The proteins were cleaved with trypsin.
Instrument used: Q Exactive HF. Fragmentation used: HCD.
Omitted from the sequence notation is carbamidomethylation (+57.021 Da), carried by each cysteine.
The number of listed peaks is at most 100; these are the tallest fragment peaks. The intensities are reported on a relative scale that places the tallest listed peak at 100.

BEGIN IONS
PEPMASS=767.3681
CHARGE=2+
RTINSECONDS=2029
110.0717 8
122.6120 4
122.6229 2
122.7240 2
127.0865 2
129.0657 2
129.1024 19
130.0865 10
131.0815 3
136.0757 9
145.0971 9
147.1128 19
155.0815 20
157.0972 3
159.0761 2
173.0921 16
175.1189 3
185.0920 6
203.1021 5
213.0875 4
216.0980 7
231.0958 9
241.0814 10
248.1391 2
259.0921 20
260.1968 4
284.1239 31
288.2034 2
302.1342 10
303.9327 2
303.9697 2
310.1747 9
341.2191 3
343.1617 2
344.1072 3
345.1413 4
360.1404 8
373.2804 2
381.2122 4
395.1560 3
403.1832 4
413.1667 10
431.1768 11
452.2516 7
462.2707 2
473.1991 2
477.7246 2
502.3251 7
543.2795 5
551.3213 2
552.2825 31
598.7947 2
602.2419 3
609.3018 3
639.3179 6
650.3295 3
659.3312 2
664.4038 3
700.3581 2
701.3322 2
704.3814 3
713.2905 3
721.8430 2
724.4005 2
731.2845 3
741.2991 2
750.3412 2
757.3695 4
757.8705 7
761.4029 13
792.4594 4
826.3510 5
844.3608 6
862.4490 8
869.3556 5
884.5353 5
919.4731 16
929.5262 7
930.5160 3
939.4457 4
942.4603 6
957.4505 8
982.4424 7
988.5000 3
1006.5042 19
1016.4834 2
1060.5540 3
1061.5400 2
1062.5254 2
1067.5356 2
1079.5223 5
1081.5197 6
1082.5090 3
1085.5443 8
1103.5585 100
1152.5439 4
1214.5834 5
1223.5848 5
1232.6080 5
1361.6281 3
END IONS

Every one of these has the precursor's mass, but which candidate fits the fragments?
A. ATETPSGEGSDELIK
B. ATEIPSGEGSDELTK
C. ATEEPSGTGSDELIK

C, i.e. ATEEPSGTGSDELIK. The matched b and y ions number 12 for A, 5 for B and 15 for C.

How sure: very high, 99%
Fragment assignments: 129.1024 (y1-H2O+) | 130.0865 (y1-NH3+) | 131.0815 (int GT-CO) | 145.0971 (a2+) | 147.1128 (y1+) | 155.0815 (b2-H2O+) | 157.0972 (int PS-CO) | 159.0761 (int GT) | 173.0921 (b2+) | 185.0920 (int PS) | 203.1021 (int TE-CO) | 213.0875 (int TE-H2O) | 216.0980 (int GTG) | 231.0958 (int TE) | 241.0814 (int EE-H2O) | 259.0921 (int EE) | 260.1968 (y2+) | 284.1239 (b3-H2O+) | 302.1342 (b3+) | 343.1617 (int PSGT) | 360.1404 (int TEE) | 373.2804 (y3+) | 403.1832 (a4+) | 413.1667 (b4-H2O+) | 431.1768 (b4+) | 502.3251 (y4+) | 543.2795 (y11-H2O++) | 552.2825 (y11++) | 704.3814 (y6+) | 761.4029 (y7+) | 862.4490 (y8+) | 919.4731 (y9+) | 988.5000 (y10-H2O+) | 1006.5042 (y10+) | 1085.5443 (y11-H2O+) | 1103.5585 (y11+) | 1214.5834 (y12-H2O+) | 1232.6080 (y12+)